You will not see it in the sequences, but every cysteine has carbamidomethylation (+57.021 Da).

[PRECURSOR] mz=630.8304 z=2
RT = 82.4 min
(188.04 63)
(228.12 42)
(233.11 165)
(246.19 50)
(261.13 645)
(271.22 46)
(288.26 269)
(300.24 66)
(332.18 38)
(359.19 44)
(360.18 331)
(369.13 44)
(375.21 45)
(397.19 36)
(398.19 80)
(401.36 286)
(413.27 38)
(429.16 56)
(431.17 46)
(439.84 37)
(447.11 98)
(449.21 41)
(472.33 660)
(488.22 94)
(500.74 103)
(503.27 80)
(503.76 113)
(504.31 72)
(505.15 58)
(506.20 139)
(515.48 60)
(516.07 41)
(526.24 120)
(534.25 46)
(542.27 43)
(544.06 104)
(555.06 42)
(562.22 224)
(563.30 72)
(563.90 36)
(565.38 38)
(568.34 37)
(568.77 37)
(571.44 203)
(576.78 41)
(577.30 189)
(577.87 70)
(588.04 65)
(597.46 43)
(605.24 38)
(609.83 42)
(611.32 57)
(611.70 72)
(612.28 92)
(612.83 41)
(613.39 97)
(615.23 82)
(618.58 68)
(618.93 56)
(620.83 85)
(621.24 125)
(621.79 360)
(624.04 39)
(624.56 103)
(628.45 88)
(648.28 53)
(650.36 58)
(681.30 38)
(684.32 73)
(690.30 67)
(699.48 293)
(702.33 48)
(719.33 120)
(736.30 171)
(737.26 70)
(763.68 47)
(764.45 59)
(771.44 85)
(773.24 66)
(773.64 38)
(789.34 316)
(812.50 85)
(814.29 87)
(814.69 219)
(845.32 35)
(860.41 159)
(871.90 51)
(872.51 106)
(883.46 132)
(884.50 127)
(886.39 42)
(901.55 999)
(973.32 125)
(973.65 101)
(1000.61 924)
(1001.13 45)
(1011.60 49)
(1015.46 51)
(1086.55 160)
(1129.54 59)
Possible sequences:
  MEVSDAGVAILR (0.99)
Chemical formula: C53H93N15O18S; Mass error: -6.4 ppm; Matched intensity: 57%; Observed mass: 1259.646 Da; Order taken from the database: none
Assignments: y9+ (901.55), y10+ (1000.61), y4+ (472.33), b2+ (261.13), precursor-H2O++ (621.79), b3+ (360.18), b8+ (789.34), y7+ (699.48), y3+ (401.36), y2+ (288.26), b5+ (562.22), y5+ (571.44), a2+ (233.11), b11+ (1086.55), b9+ (860.41), y10++ (500.74), b4+ (447.11), y6+ (628.45), b8-H2O+ (771.44), b6-H2O+ (615.23), b5+ isotope (563.30), b7+ (690.30), b4-H2O+ (429.16), a5+ (534.25), y2-NH3+ (271.22), a3+ (332.18), y11++ (565.38)

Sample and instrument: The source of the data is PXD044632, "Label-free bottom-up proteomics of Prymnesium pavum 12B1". Organism of origin: Prymnesium parvum. The sample: strain: 12B1; material: lyophilized cell pellet; extract: tryptic peptides (urea/SDS lysate). The protease here was trypsin. Tandem mass spectra were obtained on Orbitrap Fusion by means of CID fragmentation. Fragment masses are of low resolution, good to about 0.5 m/z.